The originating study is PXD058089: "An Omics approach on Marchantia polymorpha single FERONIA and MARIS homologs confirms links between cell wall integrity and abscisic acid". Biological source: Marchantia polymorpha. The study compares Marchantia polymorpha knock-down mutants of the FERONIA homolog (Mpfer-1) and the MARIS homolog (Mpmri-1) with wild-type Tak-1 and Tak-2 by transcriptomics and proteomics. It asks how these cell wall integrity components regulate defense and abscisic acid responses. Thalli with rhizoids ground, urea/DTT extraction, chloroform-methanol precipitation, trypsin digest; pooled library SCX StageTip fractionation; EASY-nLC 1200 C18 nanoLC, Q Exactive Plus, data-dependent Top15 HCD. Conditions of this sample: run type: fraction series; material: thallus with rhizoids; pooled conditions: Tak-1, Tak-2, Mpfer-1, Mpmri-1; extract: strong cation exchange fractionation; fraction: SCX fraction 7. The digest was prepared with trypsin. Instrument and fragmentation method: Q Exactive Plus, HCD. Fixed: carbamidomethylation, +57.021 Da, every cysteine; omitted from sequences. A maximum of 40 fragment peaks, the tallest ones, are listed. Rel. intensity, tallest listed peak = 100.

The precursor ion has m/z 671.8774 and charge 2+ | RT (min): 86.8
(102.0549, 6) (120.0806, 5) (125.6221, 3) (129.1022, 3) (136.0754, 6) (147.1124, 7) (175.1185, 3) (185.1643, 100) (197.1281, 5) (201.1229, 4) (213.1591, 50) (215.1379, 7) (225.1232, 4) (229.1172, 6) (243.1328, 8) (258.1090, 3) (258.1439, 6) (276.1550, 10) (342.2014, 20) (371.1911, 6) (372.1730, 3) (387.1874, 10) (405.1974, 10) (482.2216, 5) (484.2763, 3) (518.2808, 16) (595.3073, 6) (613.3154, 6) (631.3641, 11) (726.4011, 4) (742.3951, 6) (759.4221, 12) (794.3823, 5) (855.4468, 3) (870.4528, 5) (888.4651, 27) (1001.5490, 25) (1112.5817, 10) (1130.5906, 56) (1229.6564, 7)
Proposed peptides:
  LVELEQLLEEK (99%)
Modified residues: none; Molecular formula: C60H103N13O21; Error: +0.8 ppm; Bond coverage: 10 of 10; Measured neutral mass: 1341.740 Da; Residues the ladder does not order: none
Fragment annotation: 102.05 immonium E, 129.10 y1-H2O, 147.11 y1, 185.16 a2, 201.12 internal-VE-CO, 213.16 b2, 215.14 internal-EL-CO, 225.12 internal-EL-H2O, 229.12 internal-VE, 243.13 internal-EL, 258.11 internal-EQ, 258.14 y2-H2O, 276.16 y2, 342.20 b3, 371.19 internal-LEQ, 372.17 internal-ELE, 387.19 y3-H2O, 405.20 y3, 484.28 internal-LEQL, 518.28 y4, 631.36 y5, 742.40 y6-NH3, 759.42 y6, 870.45 y7-H2O, 888.47 y7, 1001.55 y8, 1112.58 y9-H2O, 1130.59 y9, 1229.66 y10